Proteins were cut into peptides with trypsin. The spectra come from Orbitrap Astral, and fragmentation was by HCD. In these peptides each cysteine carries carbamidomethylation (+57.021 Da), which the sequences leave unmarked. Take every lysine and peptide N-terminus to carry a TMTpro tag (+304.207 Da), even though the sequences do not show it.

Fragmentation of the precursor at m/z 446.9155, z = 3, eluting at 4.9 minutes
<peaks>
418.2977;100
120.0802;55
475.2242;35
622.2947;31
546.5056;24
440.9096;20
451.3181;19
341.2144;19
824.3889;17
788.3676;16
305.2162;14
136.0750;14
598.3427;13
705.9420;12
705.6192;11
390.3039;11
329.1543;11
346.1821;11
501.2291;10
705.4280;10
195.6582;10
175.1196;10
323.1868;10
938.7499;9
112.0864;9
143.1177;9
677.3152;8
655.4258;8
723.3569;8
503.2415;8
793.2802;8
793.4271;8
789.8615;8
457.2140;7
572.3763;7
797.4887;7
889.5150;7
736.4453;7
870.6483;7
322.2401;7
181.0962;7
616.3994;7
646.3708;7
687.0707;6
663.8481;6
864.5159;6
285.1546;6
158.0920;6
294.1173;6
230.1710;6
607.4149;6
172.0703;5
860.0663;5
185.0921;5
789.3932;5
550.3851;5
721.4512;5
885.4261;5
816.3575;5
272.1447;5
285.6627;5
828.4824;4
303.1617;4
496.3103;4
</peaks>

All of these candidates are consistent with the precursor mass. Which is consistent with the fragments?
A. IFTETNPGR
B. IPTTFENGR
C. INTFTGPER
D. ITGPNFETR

B fits best.

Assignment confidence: 0.99
Interpreted peaks: {"b1": 418.2977, "immonium F": 120.0802, "y4": 475.2242, "y5": 622.2947, "parent-H2O+++": 440.9096, "y7": 824.3889, "cleaved tag": 305.2162, "a1": 390.3039, "y3-NH3": 329.1543, "y3": 346.1821, "y1": 175.1196, "immonium R-NH3": 112.0864, "y4-H2O": 457.2140, "b3": 616.3994, "b5": 864.5159, "y1-NH3": 158.0920, "int NG": 172.0703}